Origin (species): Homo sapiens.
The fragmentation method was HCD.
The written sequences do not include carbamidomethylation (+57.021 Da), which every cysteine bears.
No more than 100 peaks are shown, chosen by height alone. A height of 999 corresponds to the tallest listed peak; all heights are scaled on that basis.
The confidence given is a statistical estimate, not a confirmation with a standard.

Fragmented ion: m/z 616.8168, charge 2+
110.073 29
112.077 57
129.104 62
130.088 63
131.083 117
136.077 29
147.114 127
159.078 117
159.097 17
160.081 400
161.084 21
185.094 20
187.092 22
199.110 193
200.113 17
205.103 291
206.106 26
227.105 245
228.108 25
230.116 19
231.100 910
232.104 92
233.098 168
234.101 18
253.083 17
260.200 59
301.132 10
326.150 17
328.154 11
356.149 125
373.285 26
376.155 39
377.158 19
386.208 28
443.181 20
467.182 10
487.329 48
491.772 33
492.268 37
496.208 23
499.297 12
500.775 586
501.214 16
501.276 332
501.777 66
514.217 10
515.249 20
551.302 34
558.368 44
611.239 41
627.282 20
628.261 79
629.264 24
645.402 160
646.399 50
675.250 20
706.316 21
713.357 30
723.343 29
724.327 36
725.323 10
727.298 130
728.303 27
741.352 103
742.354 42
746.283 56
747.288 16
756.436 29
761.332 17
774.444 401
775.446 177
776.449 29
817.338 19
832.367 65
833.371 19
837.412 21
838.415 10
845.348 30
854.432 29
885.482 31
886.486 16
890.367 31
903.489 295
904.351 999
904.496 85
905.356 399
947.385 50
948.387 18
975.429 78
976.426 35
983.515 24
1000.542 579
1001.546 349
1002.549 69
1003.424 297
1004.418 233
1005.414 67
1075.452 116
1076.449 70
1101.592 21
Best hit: MTPEQ(deam)SANLLK [0.99]
Molecular formula: C52H89N13O19S
Mass error: +5.8 ppm
Intensity explained: 44%
Protein match: Leucine carboxyl methyltransferase 1 (LCMT1, Q9UIC8)
Taxon: Homo sapiens
Precursor neutral mass: 1231.619 Da
Ions assigned: 129.104 y1-H2O; 130.088 y1-NH3; 147.114 y1; 205.103 a2; 206.106 a2 isotope; 233.098 b2; 234.101 b2 isotope; 260.200 y2; 328.154 int(TPE); 356.149 int(PEQ(deam)); 373.285 y3; 386.208 int(SANL); 443.181 int(PEQ(deam)S); 487.329 y4; 491.772 y9-H2O^2+; 500.775 y9^2+; 501.276 y9^2+ isotope; 501.777 y9^2+ 2nd isotope; 514.217 int(PEQ(deam)SA); 551.302 y10^2+; 558.368 y5; 628.261 int(PEQ(deam)SAN); 629.264 int(PEQ(deam)SAN) isotope; 645.402 y6; 646.399 y6 isotope; 756.436 y7-H2O; 774.444 y7; 775.446 y7 isotope; 776.449 y7 2nd isotope; 885.482 y8-H2O; 886.486 y8-H2O isotope; 903.489 y8; 904.496 y8 isotope; 983.515 y9-NH3; 1000.542 y9; 1001.546 y9 isotope; 1002.549 y9 2nd isotope; 1101.592 y10